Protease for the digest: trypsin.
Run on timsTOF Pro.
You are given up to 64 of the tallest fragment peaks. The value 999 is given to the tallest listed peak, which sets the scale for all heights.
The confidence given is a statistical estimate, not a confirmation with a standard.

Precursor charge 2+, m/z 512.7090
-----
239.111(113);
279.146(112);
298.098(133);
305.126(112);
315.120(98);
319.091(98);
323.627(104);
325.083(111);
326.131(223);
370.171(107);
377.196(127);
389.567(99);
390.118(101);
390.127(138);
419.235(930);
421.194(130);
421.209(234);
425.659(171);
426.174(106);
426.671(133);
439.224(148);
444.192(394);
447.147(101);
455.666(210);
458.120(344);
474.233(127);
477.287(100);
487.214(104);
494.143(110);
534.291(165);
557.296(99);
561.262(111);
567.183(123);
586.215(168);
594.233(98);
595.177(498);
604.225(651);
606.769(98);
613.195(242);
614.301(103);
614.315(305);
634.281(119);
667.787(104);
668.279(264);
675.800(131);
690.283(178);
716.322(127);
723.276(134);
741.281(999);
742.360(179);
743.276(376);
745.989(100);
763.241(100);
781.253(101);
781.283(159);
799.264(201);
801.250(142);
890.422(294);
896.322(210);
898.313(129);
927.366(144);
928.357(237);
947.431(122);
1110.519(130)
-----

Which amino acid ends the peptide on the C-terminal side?
K, that is, lysine.

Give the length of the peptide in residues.
It has 7 residues.

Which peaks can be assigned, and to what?
y4 = 604.225 | y5 = 741.281 | y6 = 927.366 | b3 = 421.194

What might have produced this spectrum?
PWHC(cam)HC(cam)K
Conf.: fairly confident, 85%
Lower-ranked matches: anything else - doubtful, 15%